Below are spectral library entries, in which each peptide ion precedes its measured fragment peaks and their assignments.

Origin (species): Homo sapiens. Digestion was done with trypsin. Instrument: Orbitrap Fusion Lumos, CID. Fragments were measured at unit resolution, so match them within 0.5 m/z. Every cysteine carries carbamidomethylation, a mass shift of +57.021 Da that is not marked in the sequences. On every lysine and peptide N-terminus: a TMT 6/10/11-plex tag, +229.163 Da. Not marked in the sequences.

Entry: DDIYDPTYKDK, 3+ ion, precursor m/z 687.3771
mass:230.18 h:1 / mass:345.19 h:1 / mass:376.28 h:8 label:y1 / mass:377.36 h:1 label:y1 iso1 /
mass:460.22 h:8 label:b2 / mass:461.18 h:1 label:b2 iso1 / mass:491.32 h:2 / mass:506.33 h:1 /
mass:556.96 h:1 / mass:573.29 h:2 label:b3 / mass:574.47 h:2 / mass:583.19 h:1 /
mass:589.03 h:1 / mass:596.55 h:5 label:y6-H2O++ / mass:605.35 h:100 label:y6++ / mass:605.98 h:83 /
mass:655.24 h:2 / mass:655.85 h:1 / mass:663.11 h:1 / mass:666.23 h:3 /
mass:672.90 h:2 / mass:681.66 h:3 label:p-H2O+++ / mass:736.44 h:1 / mass:744.64 h:2 label:y8++ /
mass:785.64 h:2 label:b9++ / mass:801.21 h:10 label:y9++ / mass:802.21 h:1 / mass:834.51 h:5 /
mass:835.45 h:2 / mass:843.19 h:15 label:b10++ / mass:844.17 h:1 / mass:850.43 h:2 /
mass:851.46 h:70 label:b5 / mass:852.41 h:33 label:b5 iso1 / mass:853.48 h:4 / mass:858.72 h:3 label:y10++ /
mass:915.96 h:2 / mass:916.58 h:3 / mass:943.75 h:1 / mass:944.80 h:2 /
mass:951.83 h:7 / mass:952.58 h:9 / mass:953.74 h:9 / mass:954.68 h:1 /
mass:1052.61 h:2 / mass:1053.61 h:2 / mass:1055.57 h:2
Confidence: 99%

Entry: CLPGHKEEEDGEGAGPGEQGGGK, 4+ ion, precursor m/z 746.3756
mass:329.27 h:6 / mass:338.11 h:2 / mass:376.38 h:3 label:y1 / mass:412.16 h:2 /
mass:433.38 h:6 label:y2 / mass:471.25 h:6 / mass:479.88 h:20 label:y8++ / mass:490.38 h:12 label:y3 /
mass:491.32 h:3 label:y3 iso1 / mass:499.86 h:2 / mass:501.24 h:1 / mass:508.42 h:18 label:y9++ /
mass:543.80 h:4 / mass:547.31 h:38 label:y4 / mass:548.32 h:9 label:y4 iso1 / mass:552.10 h:4 /
mass:563.45 h:3 / mass:572.43 h:6 / mass:574.13 h:1 / mass:576.40 h:2 /
mass:588.86 h:1 / mass:614.40 h:2 / mass:655.52 h:1 / mass:656.86 h:20 /
mass:658.40 h:4 label:y5-NH3 / mass:659.23 h:1 label:y5-NH3 iso1 / mass:660.35 h:1 / mass:665.50 h:2 /
mass:670.02 h:1 / mass:672.92 h:1 / mass:675.56 h:21 label:y5 / mass:676.39 h:4 label:y5 iso1 /
mass:678.23 h:1 / mass:682.51 h:3 / mass:689.35 h:2 / mass:693.22 h:5 /
mass:696.41 h:1 / mass:705.52 h:2 / mass:708.08 h:5 / mass:710.73 h:1 /
mass:714.20 h:5 / mass:714.92 h:17 / mass:715.87 h:3 / mass:717.22 h:2 /
mass:718.68 h:1 / mass:719.73 h:2 / mass:721.26 h:5 / mass:722.80 h:1 /
mass:725.18 h:1 / mass:727.17 h:11 label:b17+++ / mass:728.56 h:4 / mass:729.49 h:3 /
mass:732.29 h:2 / mass:737.78 h:7 / mass:760.93 h:4 / mass:764.27 h:3 /
mass:770.37 h:52 label:b18+++ or b9++ / mass:775.91 h:6 / mass:803.69 h:5 / mass:804.47 h:2 /
mass:806.93 h:8 / mass:813.02 h:100 label:b19+++ / mass:814.23 h:3 / mass:826.06 h:4 /
mass:827.18 h:4 / mass:828.03 h:6 / mass:831.90 h:24 label:b20+++ / mass:832.66 h:7 /
mass:841.48 h:2 / mass:843.41 h:1 / mass:844.89 h:4 / mass:851.03 h:24 label:b21+++ /
mass:856.12 h:3 label:b11++ / mass:861.44 h:2 / mass:869.90 h:6 / mass:920.81 h:13 label:b12++ /
mass:948.82 h:4 / mass:949.57 h:3 / mass:958.49 h:2 label:y8 / mass:984.75 h:33 label:b14++ /
mass:985.51 h:6 / mass:986.46 h:1 / mass:987.07 h:1 / mass:1004.30 h:1 /
mass:1013.24 h:42 label:b15++ / mass:1014.03 h:6 / mass:1015.43 h:2 / mass:1016.49 h:1 /
mass:1089.81 h:1 / mass:1090.51 h:1 / mass:1154.74 h:11 label:b18++ or y19-H2O++ / mass:1155.71 h:5 /
mass:1157.51 h:1 / mass:1254.60 h:2
Confidence: 99%

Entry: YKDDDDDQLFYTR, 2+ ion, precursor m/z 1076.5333
mass:606.46 h:5 / mass:663.55 h:15 label:b7++ / mass:718.56 h:5 / mass:727.81 h:11 /
mass:750.55 h:12 label:b2 / mass:769.96 h:5 / mass:783.68 h:5 / mass:784.41 h:11 /
mass:805.51 h:8 / mass:809.46 h:8 label:y6-H2O / mass:810.48 h:19 label:y6-NH3 / mass:811.45 h:7 label:y6-NH3 iso1 /
mass:827.44 h:100 label:y6 / mass:828.50 h:79 / mass:829.25 h:10 / mass:848.47 h:6 label:b3-NH3 /
mass:857.65 h:8 / mass:865.57 h:59 label:b3 / mass:866.54 h:38 label:b3 iso1 / mass:874.38 h:8 /
mass:880.26 h:6 / mass:880.93 h:9 / mass:901.77 h:6 / mass:923.74 h:5 /
mass:925.43 h:9 label:y7-NH3 / mass:938.76 h:5 / mass:942.53 h:53 label:y7 / mass:943.51 h:44 /
mass:944.37 h:8 / mass:961.24 h:5 / mass:979.84 h:9 / mass:980.63 h:71 label:b4 /
mass:981.60 h:69 / mass:982.65 h:7 / mass:989.93 h:19 / mass:991.08 h:12 /
mass:996.28 h:5 / mass:998.12 h:32 / mass:998.95 h:27 / mass:1000.13 h:25 /
mass:1001.31 h:10 / mass:1004.80 h:9 / mass:1011.55 h:5 / mass:1017.84 h:6 /
mass:1019.36 h:13 / mass:1022.68 h:6 / mass:1023.81 h:15 / mass:1031.10 h:6 /
mass:1032.92 h:16 / mass:1035.94 h:9 / mass:1036.64 h:7 / mass:1037.39 h:7 /
mass:1038.07 h:9 / mass:1039.10 h:10 / mass:1040.14 h:11 / mass:1041.18 h:9 /
mass:1045.17 h:19 / mass:1046.03 h:12 / mass:1047.30 h:8 / mass:1048.11 h:12 /
mass:1049.53 h:8 / mass:1050.82 h:7 / mass:1052.33 h:22 / mass:1054.35 h:7 /
mass:1055.12 h:15 / mass:1056.98 h:7 / mass:1057.61 h:55 label:y8 / mass:1058.70 h:69 /
mass:1059.57 h:8 / mass:1068.02 h:36 label:p-H2O++ / mass:1095.54 h:50 label:b5 / mass:1096.60 h:41 label:b5 iso1 /
mass:1097.56 h:14 / mass:1104.05 h:7 / mass:1156.50 h:5 / mass:1172.52 h:33 label:y9 /
mass:1173.52 h:33 / mass:1193.69 h:7 label:b6-NH3 / mass:1210.62 h:49 label:b6 / mass:1211.65 h:39 label:b6 iso1 /
mass:1212.64 h:9 / mass:1287.47 h:28 label:y10 / mass:1288.56 h:49 / mass:1289.46 h:7 /
mass:1308.70 h:7 label:b7-NH3 / mass:1325.68 h:61 label:b7 / mass:1326.66 h:79 / mass:1327.66 h:17 /
mass:1403.72 h:8 / mass:1566.86 h:6 label:b9 / mass:1567.73 h:5 label:b9 iso1 / mass:1714.71 h:7 /
mass:1923.86 h:5 / mass:1978.51 h:9 / mass:1979.54 h:5 / mass:1980.92 h:5 /
mass:1995.18 h:11 / mass:1995.96 h:11 / mass:1996.82 h:11 / mass:1998.72 h:20
Confidence: 99%